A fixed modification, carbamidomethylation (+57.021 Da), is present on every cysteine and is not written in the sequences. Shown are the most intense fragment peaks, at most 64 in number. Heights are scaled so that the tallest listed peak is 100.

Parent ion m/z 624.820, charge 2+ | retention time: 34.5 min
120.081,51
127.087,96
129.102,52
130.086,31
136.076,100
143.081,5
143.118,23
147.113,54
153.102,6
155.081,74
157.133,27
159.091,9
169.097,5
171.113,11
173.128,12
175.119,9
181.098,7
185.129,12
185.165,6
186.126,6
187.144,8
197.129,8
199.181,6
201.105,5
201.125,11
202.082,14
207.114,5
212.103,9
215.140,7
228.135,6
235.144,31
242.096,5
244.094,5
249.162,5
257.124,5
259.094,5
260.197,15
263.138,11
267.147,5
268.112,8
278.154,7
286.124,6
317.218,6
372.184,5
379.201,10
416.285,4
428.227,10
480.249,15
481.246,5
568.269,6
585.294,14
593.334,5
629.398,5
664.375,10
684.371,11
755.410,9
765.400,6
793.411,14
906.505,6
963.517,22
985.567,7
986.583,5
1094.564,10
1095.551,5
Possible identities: {"GPMGLEALTTMK": "99%"}
Mods: none | Share of listed intensity explained: 43% | Backbone bonds with an ion: 10 of 11 | Measured neutral mass: 1247.625 Da
Peak labels:
y(1) 147.113
y(2) 278.154
y(3) 379.201
y(4) 480.249
y(5) 593.334
y(6) 664.375
y(7) 793.411
y(8) 906.505
y(9) 963.517
y(10) 1094.564
b(2) 155.081
b(3) 286.124
y(1)-H2O 129.102
y(1)-NH3 130.086
b(3)-H2O 268.112
a(2) 127.087

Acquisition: Protease used: trypsin. Fragmentation: HCD; instrument: Q Exactive HF.